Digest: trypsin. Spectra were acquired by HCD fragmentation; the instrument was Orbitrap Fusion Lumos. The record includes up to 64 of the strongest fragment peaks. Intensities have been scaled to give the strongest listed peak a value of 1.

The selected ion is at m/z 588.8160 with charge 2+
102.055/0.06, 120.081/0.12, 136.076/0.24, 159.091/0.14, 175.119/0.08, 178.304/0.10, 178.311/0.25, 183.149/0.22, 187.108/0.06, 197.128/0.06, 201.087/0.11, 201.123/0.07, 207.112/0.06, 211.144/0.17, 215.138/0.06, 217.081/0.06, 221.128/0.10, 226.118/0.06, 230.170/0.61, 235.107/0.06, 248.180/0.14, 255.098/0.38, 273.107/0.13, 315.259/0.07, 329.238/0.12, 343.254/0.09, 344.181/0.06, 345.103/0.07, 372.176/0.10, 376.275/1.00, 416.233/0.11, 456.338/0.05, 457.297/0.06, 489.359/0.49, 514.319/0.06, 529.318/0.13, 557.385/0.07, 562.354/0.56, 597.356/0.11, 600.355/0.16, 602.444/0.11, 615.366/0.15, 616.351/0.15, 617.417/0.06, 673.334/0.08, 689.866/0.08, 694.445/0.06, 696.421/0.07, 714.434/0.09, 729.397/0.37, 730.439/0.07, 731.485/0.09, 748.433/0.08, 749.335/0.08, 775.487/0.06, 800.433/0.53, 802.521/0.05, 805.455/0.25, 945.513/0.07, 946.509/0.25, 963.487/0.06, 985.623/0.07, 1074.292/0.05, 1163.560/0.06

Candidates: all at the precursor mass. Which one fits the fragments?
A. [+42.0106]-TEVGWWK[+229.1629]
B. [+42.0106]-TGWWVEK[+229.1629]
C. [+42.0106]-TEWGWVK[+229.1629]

A, which is [+42.0106]-TEVGWWK[+229.1629]. Count the b and y ions that match: 6 for A, 2 for B and 2 for C.

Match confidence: secure
Assignments: 102.055 is imm. E | 159.091 is imm. W | 230.170 is tag ion | 255.098 is b2-18 | 273.107 is b2 | 344.181 is a3 | 372.176 is b3 | 376.275 is y1 | 562.354 is y2 | 748.433 is y3 | 805.455 is y4